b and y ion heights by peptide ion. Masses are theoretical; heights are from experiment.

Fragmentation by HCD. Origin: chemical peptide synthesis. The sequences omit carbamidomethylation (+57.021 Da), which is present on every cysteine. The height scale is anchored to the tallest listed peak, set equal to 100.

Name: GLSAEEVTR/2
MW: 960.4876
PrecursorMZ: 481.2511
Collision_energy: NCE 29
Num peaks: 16
171.113 27 b2+
175.119 4 y1+
258.145 9 b3+
276.167 7 y2+
317.164 2 y5++
329.182 1 b4+
352.682 1 y6++
375.235 11 y3+
396.198 6 y7++
452.740 1 y8++
458.225 1 b5+
504.278 24 y4+
633.320 47 y5+
686.336 1 b7+
704.357 29 y6+
791.389 100 y7+

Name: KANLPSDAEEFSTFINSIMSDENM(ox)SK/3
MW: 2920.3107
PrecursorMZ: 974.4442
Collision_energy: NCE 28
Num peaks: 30
147.113 9 y1+
200.139 5 b2+
234.145 13 y2+
314.182 5 b3+
381.180 9 y3+
427.266 29 b4+
463.733 6 b9++
495.223 15 y4+
528.254 13 b10++
601.788 20 b11++
624.266 15 y5+
645.304 6 b12++
726.378 10 b7+
739.293 21 y6+
769.362 8 b14++
797.415 8 b8+
826.325 66 y7+
926.442 40 b17++
926.458 40 b9+
957.365 100 y8+
1055.500 44 b10+
1070.449 25 y9+
1157.481 25 y10+
1202.569 17 b11+
1271.524 51 y11+
1289.601 9 b12+
1384.608 12 y12+
1390.649 19 b13+
1537.717 23 b14+
1650.801 7 b15+

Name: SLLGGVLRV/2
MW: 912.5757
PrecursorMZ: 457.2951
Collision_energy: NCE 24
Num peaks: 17
118.086 1 y1+
201.123 60 b2+
274.187 2 y2+
314.207 12 b3+
357.237 31 y7++
371.229 3 b4+
387.271 7 y3+
398.756 2 b8++
413.779 2 y8++
428.250 1 b5+
486.340 3 y4+
527.319 1 b6+
543.361 20 y5+
600.383 100 y6+
640.403 1 b7+
713.467 88 y7+
796.504 1 b8+

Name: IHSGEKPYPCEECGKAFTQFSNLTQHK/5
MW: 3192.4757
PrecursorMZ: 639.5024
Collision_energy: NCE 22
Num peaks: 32
147.113 10 y1+
251.150 100 b2+
257.143 5 y4++
284.172 9 y2+
313.685 6 y5++
338.182 12 b3+
370.706 13 y6++
395.204 5 b4+
412.230 6 y3+
414.222 17 y7++
456.732 20 b8++
487.756 16 y8++
513.278 49 y4+
589.626 9 y15+++
602.309 6 y10++
615.275 10 b16+++
626.362 23 y5+
649.795 7 b11++
652.341 11 b6+
664.298 8 b17+++
675.844 5 y11++
697.980 18 b18+++
711.362 10 y12++
714.317 13 b12++
728.998 11 y18+++
740.405 40 y6+
740.666 46 b19+++
761.349 37 y19+++
789.689 9 b20+++
827.437 27 y7+
856.714 6 b22+++
974.505 10 y8+

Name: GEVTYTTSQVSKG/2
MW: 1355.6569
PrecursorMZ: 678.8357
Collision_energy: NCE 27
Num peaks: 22
187.071 76 b2+
204.134 18 y2+
286.140 46 b3+
291.166 38 y3+
387.187 48 b4+
390.235 17 y4+
485.746 5 y9++
518.293 8 y5+
536.269 5 y10++
550.251 9 b5+
585.804 9 y11++
605.325 25 y6+
651.298 6 b6+
706.373 41 y7+
752.346 2 b7+
807.421 100 y8+
967.437 3 b9+
970.484 75 y9+
1066.505 4 b10+
1071.532 89 y10+
1153.537 2 b11+
1170.600 14 y11+

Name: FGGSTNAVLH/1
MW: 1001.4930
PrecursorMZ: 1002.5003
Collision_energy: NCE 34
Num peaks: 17
156.077 100 y1+
205.097 6 b2+
262.119 11 b3+
269.161 64 y2+
349.151 8 b4+
368.229 18 y3+
439.266 12 y4+
450.198 4 b5+
553.309 6 y5+
564.241 9 b6+
635.278 42 b7+
654.357 3 y6+
734.347 13 b8+
741.389 2 y7+
798.410 2 y8+
847.431 3 b9+
855.432 2 y9+

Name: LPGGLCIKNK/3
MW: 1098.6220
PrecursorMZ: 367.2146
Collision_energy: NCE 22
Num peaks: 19
147.113 2 y1+
211.144 3 b2+
251.671 1 y4++
261.156 3 y2+
325.187 1 b4+
331.686 1 y5++
388.228 1 y6++
389.251 2 y3+
416.739 3 y7++
438.271 1 b5+
445.250 37 y8++
477.266 1 b9++
493.776 100 y9++
502.335 2 y4+
598.302 1 b6+
662.365 3 y5+
775.449 1 y6+
832.471 1 y7+
889.492 3 y8+